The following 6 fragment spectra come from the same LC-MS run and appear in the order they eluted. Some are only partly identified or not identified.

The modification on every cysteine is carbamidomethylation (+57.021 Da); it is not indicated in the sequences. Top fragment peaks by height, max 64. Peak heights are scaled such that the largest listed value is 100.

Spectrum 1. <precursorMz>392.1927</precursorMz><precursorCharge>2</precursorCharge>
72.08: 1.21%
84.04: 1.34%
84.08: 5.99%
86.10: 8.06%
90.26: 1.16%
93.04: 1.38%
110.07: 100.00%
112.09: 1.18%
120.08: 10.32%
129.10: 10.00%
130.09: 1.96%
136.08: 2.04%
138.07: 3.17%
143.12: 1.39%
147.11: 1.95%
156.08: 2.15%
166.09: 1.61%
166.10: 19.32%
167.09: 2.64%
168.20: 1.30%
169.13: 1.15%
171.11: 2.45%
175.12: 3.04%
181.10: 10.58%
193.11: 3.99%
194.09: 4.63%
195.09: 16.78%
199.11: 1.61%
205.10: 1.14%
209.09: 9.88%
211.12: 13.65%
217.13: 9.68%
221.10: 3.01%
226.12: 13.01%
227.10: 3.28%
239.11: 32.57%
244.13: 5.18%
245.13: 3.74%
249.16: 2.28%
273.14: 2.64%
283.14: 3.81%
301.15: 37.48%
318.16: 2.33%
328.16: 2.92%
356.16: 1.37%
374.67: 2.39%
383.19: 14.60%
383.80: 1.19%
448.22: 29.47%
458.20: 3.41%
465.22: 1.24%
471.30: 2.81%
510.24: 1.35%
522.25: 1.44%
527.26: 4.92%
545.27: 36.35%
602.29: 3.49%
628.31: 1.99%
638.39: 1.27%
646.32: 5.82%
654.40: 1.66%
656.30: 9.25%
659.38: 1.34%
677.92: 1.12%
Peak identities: 84.08 (Imm-K-NH3); 110.07 (Imm-H); 120.08 (Imm-F); 129.10 (y1-H2O); 130.09 (y1-NH3); 147.11 (y1); 171.11 (internal TP-CO); 181.10 (internal TP-H2O); 199.11 (internal TP); 205.10 (internal FG); 211.12 (a2); 217.13 (internal PF-CO); 221.10 (b2-H2O); 226.12 (y2-H2O); 227.10 (y2-NH3); 239.11 (b2); 244.13 (y2); 245.13 (internal PF); 273.14 (y5++); 283.14 (y3-H2O); 301.15 (y3); 318.16 (b3-H2O); 383.19 (precursor-H2O++); 448.22 (y4); 465.22 (b4-H2O); 522.25 (b5-H2O); 545.27 (y5); 628.31 (y6-H2O); 646.32 (y6)
Interpretation: HTPFGN[Ammonia-loss]K
P(correct): 75%

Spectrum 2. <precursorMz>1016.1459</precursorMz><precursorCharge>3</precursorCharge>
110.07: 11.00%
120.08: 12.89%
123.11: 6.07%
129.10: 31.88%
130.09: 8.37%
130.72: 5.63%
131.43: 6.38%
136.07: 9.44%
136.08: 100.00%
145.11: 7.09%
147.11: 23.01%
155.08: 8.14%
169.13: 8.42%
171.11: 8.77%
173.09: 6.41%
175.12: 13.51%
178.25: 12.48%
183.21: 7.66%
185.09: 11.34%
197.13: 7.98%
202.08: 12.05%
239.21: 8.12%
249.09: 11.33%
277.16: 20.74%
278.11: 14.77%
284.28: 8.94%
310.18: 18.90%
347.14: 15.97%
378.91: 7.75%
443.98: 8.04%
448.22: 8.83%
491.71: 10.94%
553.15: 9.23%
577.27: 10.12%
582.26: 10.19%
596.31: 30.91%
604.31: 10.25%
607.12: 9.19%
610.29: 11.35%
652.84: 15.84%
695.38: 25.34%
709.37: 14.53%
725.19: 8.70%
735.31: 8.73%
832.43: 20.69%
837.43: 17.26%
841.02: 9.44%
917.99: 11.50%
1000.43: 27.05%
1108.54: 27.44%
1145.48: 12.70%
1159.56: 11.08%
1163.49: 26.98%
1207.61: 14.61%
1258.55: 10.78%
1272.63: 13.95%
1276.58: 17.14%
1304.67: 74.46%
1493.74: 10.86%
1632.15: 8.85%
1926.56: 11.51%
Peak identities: 110.07 (Imm-H); 120.08 (Imm-F); 129.10 (y1-H2O); 130.09 (y1-NH3); 136.08 (Imm-Y); 147.11 (y1); 169.13 (internal PV-CO); 185.09 (b2-CH4SO); 197.13 (internal PV); 202.08 (internal NS); 249.09 (b2); 277.16 (internal YL); 278.11 (internal YN); 310.18 (y2); 491.71 (b8-H2O++); 582.26 (b9++); 596.31 (y6); 604.31 (y11++); 610.29 (internal PVFEH); 652.84 (y12++); 695.38 (y7); 709.37 (internal PVFEHV); 832.43 (y8); 1000.43 (b8); 1108.54 (y10); 1145.48 (b9-H2O); 1163.49 (b9); 1207.61 (y11); 1258.55 (b10-H2O); 1276.58 (b10); 1304.67 (y12)
Interpretation: M[Oxidation]TYKETTEYLYNSTPVFEHVGASAYK with an M+1 precursor
P(correct): 90%
PTMs: oxidation on M1

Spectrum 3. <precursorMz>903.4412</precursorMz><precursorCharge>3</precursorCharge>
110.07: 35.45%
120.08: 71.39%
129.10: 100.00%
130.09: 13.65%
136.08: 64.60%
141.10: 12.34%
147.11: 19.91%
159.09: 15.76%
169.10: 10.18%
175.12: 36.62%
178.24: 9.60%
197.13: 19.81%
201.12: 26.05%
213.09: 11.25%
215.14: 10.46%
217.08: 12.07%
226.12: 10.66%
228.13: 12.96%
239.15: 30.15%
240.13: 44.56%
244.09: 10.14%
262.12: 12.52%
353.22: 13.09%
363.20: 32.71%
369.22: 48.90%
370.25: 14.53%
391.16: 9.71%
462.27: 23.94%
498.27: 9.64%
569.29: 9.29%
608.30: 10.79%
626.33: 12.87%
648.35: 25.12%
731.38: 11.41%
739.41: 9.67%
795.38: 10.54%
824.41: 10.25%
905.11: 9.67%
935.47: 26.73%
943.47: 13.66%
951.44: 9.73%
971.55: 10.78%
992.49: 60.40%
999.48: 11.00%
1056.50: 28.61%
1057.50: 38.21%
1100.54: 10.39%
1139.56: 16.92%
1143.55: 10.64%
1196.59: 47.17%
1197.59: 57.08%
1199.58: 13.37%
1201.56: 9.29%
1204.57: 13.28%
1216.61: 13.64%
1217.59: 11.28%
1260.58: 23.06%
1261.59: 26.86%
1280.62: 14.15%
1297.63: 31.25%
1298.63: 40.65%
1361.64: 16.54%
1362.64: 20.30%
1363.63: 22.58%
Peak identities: 120.08 (b2-H2O++); 159.09 (Imm-W); 175.12 (y1); 239.15 (b2-H2O); 240.13 (b2-NH3); 262.12 (internal GFG); 353.22 (b3-NH3); 363.20 (y3); 370.25 (b3); 391.16 (internal FQD); 462.27 (y4); 569.29 (b5-NH3); 608.30 (b10-H2O++); 648.35 (y5); 731.38 (y6-CH4SO); 795.38 (y6); 992.49 (y9-CH4SO); 999.48 (y8); 1056.50 (y9); 1057.50 (y9 13C); 1139.56 (y10-CH4SO); 1196.59 (y11-CH4SO); 1197.59 (y11-CH4SO 13C); 1217.59 (y21-NH3++); 1260.58 (y11); 1261.59 (y11 13C); 1297.63 (y12-CH4SO); 1298.63 (y12-CH4SO 13C); 1361.64 (y12); 1362.64 (y12 13C); 1363.63 (y12 13C2)
Interpretation: QKISEKEFQDLTGFGGFM[Oxidation]WVSTR with an M+1 precursor
P(correct): 60%
Alternative assignments: QKISEKEFQ[Deamidated]DLTGFGGFM[Oxidation]WVSTR (30%)

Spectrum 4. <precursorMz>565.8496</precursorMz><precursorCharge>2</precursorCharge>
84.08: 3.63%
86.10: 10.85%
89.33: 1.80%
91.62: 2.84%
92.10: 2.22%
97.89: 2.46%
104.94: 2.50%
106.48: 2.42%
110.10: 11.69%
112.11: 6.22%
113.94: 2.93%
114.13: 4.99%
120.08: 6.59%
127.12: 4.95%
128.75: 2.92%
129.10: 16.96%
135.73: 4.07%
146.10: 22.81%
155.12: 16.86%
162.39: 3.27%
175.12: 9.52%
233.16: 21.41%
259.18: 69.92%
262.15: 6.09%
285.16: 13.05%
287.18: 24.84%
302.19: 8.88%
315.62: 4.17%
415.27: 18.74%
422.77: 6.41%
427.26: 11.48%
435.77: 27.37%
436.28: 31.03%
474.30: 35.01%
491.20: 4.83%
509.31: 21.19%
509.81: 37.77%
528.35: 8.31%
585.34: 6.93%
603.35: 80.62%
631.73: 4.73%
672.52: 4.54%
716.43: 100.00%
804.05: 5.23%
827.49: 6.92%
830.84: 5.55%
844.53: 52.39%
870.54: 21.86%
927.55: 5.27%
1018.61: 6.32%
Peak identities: 84.08 (Imm-K-NH3); 86.10 (Imm-L/I); 112.11 (a1); 120.08 (Imm-F); 175.12 (y1); 259.18 (a2); 262.15 (y2); 287.18 (b2); 415.27 (b3); 422.77 (y7++); 474.30 (y4); 528.35 (b4); 585.34 (y5-H2O); 603.35 (y5); 716.43 (y6); 827.49 (y7-NH3); 844.53 (y7)
Interpretation: [Delta:H(2)C(2)]-LFKIEVISR
P(correct): 55%

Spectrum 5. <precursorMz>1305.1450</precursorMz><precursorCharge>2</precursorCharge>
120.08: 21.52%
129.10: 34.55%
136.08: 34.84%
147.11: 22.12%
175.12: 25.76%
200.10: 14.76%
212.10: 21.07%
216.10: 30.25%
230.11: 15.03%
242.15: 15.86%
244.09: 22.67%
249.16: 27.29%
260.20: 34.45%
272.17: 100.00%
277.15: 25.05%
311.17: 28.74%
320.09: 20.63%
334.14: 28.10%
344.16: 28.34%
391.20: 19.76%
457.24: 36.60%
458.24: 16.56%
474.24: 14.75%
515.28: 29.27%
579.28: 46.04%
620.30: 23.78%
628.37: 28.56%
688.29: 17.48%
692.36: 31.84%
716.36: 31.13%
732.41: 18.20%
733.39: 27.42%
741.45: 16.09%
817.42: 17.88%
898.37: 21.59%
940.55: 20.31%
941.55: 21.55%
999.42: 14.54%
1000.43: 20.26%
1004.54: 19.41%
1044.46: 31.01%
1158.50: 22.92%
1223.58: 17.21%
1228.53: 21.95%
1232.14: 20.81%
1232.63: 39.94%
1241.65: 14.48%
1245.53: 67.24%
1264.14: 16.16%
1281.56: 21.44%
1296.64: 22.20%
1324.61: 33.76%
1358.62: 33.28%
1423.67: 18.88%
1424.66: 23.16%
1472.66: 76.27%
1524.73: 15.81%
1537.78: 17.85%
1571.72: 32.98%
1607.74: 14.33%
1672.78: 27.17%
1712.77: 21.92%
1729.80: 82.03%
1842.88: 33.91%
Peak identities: 120.08 (Imm-F); 129.10 (y1-H2O); 147.11 (y1); 200.10 (b2); 260.20 (y2); 515.28 (y5-CH4SO); 579.28 (y5); 628.37 (y6-CH4SO); 692.36 (y6); 741.45 (y7-CH4SO); 898.37 (b9-NH3); 940.55 (y9-CH4SO); 941.55 (y9-CH4SO 13C); 999.42 (b10-NH3); 1000.43 (b10-NH3 13C); 1004.54 (y9); 1228.53 (b12-H2O); 1472.66 (b14-H2O)
Interpretation: QAFGSGTHETTQ[Deamidated]MIIAQLLGM[Oxidation]DLK with an M+2 precursor
P(correct): 70%

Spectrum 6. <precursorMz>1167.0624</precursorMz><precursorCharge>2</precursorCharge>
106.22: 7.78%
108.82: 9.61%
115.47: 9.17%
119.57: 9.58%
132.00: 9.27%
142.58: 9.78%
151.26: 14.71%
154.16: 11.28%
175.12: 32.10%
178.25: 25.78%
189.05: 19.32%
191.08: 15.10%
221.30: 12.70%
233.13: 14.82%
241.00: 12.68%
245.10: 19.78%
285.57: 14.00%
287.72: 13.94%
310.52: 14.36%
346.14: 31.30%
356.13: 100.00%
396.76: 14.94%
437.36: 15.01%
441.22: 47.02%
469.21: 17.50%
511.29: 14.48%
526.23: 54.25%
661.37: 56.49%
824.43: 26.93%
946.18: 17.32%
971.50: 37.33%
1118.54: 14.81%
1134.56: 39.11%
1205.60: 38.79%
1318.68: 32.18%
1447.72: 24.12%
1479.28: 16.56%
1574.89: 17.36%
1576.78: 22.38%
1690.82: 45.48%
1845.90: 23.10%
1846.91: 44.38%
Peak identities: 175.12 (y1); 245.10 (internal PM[Oxidation]); 346.14 (a3); 356.13 (b3-H2O); 469.21 (b4-H2O); 526.23 (b5-H2O); 661.37 (y5); 824.43 (y6); 971.50 (y7); 1134.56 (y8); 1205.60 (y9); 1318.68 (y10); 1447.72 (y11); 1576.78 (y12); 1690.82 (y13); 1846.91 (y15)
Interpretation: EPM[Oxidation]IGVNQ[Deamidated]ELAYFYPELFR
P(correct): 85%
Alternative assignments: EPM[Oxidation]IGVN[Deamidated]QELAYFYPELFR (10%)
PTMs: oxidation on M3 and deamidation on Q8

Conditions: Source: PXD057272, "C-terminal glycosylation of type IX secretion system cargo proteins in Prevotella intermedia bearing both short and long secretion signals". Species of origin: Prevotella intermedia ATCC 25611 = DSM 20706. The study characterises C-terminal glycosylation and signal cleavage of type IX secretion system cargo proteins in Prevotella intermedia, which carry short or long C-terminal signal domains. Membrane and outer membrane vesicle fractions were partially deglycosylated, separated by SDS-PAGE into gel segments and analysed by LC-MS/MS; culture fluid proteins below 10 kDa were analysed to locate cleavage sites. Digest: trypsin. Acquired on Orbitrap Fusion Lumos.